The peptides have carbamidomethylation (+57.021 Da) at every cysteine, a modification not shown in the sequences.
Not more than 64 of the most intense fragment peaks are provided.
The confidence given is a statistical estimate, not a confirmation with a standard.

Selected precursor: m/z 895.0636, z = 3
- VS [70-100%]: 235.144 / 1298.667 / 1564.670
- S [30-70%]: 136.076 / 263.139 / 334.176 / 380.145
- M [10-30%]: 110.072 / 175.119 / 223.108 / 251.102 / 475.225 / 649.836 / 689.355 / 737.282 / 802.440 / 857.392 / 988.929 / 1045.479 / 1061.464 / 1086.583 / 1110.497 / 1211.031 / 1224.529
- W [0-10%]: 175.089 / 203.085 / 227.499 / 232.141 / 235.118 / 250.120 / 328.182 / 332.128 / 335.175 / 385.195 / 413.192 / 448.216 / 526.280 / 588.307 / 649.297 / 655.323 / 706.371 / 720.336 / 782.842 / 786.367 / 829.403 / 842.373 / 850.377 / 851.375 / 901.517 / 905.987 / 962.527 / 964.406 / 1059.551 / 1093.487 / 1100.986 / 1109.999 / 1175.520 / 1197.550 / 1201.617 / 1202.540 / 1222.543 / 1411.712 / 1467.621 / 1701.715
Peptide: YVAMELGFAHPGADYPNICEGTDR
Reliability: 0.99
Modifications: only the fixed ones | Elemental formula: C117H171N31O38S2 | Share of listed intensity explained: 59% | Bonds covered: 16 of 23 | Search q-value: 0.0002 | From protein: Uridine phosphorylase (UPP1, F1N0Y0) | Residues: 261-284 | Taxon: Bos taurus | Measured neutral mass: 2682.169 Da | Order taken from the database: Y1-V2, G7-A9, G12-D14, C19-E20, G21-T22
Peak assignments: 110.072: imm. H; 136.076: imm. Y; 175.089: int. AM-CO; 175.119: y1; 203.085: int. AM; 235.118: int. HP; 235.144: a2; 263.139: b2; 332.128: int. AME; 334.176: b3; 413.192: int. GFAH; 448.216: y4; 737.282: y6; 782.842: y14++; 842.373: y15-H2O++; 850.377: y7; 851.375: y15++; 964.406: y8; 988.929: y18++; 1045.479: y19++; 1061.464: y9; 1100.986: y20-H2O++; 1109.999: y20++; 1110.497: y20++ isotope; 1175.520: y21++; 1197.550: b22++; 1202.540: y22-NH3++; 1211.031: y22++; 1224.529: y10; 1467.621: y13; 1564.670: y14; 1701.715: y15

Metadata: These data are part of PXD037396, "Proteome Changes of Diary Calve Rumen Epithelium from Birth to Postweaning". Material from Bos taurus was analysed. Sample details: strain: Holstein; material: rumen epithelium. Digestion was done with trypsin. These are HCD spectra acquired on Q Exactive HF.